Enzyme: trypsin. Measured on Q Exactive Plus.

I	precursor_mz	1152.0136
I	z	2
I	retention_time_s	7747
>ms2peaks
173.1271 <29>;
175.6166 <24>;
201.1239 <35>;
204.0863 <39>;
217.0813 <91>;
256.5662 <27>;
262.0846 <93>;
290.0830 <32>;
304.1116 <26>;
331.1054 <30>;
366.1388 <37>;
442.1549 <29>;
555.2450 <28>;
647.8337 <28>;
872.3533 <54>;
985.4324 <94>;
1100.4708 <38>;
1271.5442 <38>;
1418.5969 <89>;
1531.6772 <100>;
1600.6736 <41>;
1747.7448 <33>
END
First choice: TC[Carbamidomethyl]SASDIHIDNGFLSESSSIY (confidence 90%)
PTMs: carbamidomethylation on C2; Calculated monoisotopic mass: 2302.0060 Da; Bond coverage: 8 of 20; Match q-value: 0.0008; Measured neutral mass: 2302.013 Da; Order not fixed by the main ion series: T1-C2, S3-H8, N11-G12, S15-E16, S17-Y21
Matched peaks: 173.1271 int(LS-28) | 201.1239 int(LS) | 217.0813 int(SE) | 262.0846 b2 | 304.1116 int(SES) | 331.1054 b3-18 | 872.3533 b8 | 985.4324 b9 | 1100.4708 b10 | 1271.5442 b12 | 1418.5969 b13 | 1531.6772 b14 | 1747.7448 b16